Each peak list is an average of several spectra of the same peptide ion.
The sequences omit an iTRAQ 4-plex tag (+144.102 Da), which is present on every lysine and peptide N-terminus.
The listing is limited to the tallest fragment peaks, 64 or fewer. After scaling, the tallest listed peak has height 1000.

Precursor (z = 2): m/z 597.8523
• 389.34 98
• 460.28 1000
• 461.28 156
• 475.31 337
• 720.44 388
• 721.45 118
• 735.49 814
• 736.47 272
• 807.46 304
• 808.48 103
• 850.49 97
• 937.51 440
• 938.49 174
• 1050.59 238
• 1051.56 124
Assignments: 475.31 [y3 +SPK]; 735.49 [y5 +FL]; 850.49 [y6 +D]; 937.51 [y7 +S]; 460.28 [b3 +ISD]; 720.44 [b5 +FL]; 807.46 [b6 +S]; 461.28 [b3+i]; 721.45 [b5+i]; 736.47 [y5+i]; 808.48 [b6+i]; 938.49 [y7+i]
Leading candidate: ISDFLSPK, very high, 99%
Modified residues: only the fixed ones
Molecular formula: C50[13C]6H91N11[15N]2O15
Calculated monoisotopic mass: 1193.6900 Da
Share of listed intensity explained: 90%

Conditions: The sample under study is from Arabidopsis thaliana. Fragmentation by CID. Fragment tolerance: 0.5 m/z.